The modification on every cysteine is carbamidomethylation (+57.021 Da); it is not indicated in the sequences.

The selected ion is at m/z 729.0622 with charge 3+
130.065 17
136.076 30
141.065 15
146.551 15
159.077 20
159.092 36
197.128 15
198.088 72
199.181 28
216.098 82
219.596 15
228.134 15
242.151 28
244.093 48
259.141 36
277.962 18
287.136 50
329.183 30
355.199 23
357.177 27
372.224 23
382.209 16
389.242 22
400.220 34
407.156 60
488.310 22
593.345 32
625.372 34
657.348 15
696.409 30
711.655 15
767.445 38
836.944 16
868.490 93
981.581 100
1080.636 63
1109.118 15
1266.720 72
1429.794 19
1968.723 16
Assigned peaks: 389.242 y3 +LEK, 488.310 y4 +V, 625.372 y5 +H, 696.409 y6 +A, 767.445 y7 +A, 868.490 y8 +T, 981.581 y9 +L, 1080.636 y10 +V, 1266.720 y11 +W, 1429.794 y12 +Y, 836.944 y14++ +NE, 159.077 b2 +AS, 216.098 b3 +G, 287.136 b4 +A, 400.220 b5 +L, 141.065 b2-H2O, 198.088 b3-H2O, 382.209 b5-H2O, 259.141 a4, 372.224 a5, 228.134 internal-IN, 242.151 internal-GAL, 244.093 internal-NE, 329.183 internal-SGAL, 357.177 internal-INE, 407.156 internal-NEY, 136.076 imm. Y, 159.092 imm. W
ID: ASGALINEYWVLTAAHVLEK, probability 99%
Formula: C101H157N25O29
Precursor error: +3.1 ppm
Backbone bonds with an ion: 15 of 19
Source protein: Complement C1s-1 subcomponent (C1s1, Q8CG14)
Protein positions: 460-479
Taxon: Mus musculus

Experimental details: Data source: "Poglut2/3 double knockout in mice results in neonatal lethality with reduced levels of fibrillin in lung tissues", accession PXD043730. Taxonomy: Mus musculus. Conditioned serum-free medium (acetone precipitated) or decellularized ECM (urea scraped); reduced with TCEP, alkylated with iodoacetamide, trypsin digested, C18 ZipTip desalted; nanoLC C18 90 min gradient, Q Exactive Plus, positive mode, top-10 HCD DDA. Enzyme used for proteolysis: trypsin. Acquired with HCD fragmentation.